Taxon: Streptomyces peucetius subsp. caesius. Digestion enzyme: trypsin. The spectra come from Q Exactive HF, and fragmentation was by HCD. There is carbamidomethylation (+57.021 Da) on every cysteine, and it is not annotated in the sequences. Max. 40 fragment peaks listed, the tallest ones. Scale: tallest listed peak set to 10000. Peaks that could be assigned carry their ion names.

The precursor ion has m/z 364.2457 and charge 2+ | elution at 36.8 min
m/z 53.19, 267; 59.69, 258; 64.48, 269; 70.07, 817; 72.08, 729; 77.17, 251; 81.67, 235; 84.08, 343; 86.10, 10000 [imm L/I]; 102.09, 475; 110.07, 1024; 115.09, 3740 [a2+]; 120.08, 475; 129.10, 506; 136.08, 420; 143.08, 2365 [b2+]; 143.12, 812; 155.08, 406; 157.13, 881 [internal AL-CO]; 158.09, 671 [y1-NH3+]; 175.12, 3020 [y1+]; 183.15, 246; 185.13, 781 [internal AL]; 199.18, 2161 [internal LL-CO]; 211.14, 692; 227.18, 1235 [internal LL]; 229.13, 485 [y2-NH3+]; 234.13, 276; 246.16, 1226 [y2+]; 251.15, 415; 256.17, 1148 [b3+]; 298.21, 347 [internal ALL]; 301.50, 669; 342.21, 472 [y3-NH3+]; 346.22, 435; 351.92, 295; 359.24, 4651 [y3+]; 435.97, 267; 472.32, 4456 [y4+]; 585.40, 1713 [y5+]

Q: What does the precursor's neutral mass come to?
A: 726.477 Da. Working: subtract the proton mass 1.00728 from the m/z, then multiply by 2.

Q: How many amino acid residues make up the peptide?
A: Peptide length = 7 residues.

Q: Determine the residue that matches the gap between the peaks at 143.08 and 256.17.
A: Measured gap 113.09 versus residue mass 113.08: a match to leucine or isoleucine (L/I).

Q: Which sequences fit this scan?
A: AALLLAR (prob. 95%)

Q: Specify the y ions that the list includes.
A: y1, y2, y3, y4 and y5.

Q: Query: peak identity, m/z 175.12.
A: The signal at m/z 175.12 is annotated y1+: the last residue (R), charge 1+.